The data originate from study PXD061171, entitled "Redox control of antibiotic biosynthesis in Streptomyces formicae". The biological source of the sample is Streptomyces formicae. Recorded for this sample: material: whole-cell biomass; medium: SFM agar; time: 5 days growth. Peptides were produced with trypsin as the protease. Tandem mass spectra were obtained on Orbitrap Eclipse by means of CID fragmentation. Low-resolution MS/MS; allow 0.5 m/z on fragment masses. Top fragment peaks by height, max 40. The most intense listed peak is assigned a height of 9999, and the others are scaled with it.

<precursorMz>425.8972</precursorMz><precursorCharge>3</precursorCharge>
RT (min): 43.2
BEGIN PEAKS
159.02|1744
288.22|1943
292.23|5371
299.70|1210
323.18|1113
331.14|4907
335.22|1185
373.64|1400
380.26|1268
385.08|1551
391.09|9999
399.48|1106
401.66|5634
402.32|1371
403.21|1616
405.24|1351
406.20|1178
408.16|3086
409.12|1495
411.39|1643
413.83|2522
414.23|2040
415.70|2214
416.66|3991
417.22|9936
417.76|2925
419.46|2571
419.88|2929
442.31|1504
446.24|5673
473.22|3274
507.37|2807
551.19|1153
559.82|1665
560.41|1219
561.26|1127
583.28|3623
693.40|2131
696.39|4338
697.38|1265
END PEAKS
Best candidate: (tmtpro)-TTWHDGVR, probability 0.99
Theoretical neutral mass: 1274.6692 Da | Error: +0.4 ppm | Explained intensity: 33% | Bond coverage: 4 of 7 | Species: Streptomyces formicae | Order taken from the database: T1-T2, G6-R8
Explained peaks: 331.14 y3; 446.24 y4; 583.28 y5; 292.23 y5^2+; 385.08 y6^2+; 507.37 b2; 693.40 b3; 415.70 b4^2+; 473.22 b5^2+; 419.88 p-H2O^3+; 159.02 Imm-W